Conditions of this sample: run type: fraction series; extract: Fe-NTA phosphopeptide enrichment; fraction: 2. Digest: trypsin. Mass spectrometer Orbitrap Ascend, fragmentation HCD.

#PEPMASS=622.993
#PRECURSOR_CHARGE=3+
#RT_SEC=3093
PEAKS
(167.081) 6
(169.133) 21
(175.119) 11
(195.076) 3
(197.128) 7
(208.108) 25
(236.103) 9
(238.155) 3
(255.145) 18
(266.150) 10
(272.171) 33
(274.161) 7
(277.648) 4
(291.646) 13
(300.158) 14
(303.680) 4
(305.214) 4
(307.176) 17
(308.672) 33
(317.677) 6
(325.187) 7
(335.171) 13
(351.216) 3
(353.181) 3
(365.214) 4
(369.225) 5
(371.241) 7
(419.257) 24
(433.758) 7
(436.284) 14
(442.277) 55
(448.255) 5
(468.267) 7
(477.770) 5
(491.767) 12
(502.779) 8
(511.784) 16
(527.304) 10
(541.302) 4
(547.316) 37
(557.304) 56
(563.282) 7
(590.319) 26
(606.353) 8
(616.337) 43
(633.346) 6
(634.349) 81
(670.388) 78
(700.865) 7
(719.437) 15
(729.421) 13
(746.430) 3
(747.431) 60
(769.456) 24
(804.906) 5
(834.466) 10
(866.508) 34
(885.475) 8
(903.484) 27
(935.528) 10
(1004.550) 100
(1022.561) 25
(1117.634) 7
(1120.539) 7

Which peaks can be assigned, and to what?
175.119 = y1; 272.171 = y2; 371.241 = y3; 442.277 = y4; 557.304 = y5; 670.388 = y6; 769.456 = y7; 866.508 = y8; 433.758 = y8(2+); 1120.539 = y10; 419.257 = b1; 547.316 = b2; 634.349 = b3; 747.431 = b4; 834.466 = b5; 255.145 = y2-NH3; 935.528 = y9-H3PO4; 468.267 = y9-H3PO4(2+); 1022.561 = y10-H3PO4; 511.784 = y10-H3PO4(2+); 616.337 = b3-H2O; 729.421 = b4-H2O; 903.484 = b6-H3PO4; 606.353 = a3; 719.437 = a4; 169.133 = PV-CO internal; 197.128 = PV internal; 305.214 = intact tag

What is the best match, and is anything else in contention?
(+304.21)-NQSISS(+79.97)PVLDAVPR (confident)

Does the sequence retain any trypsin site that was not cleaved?
None.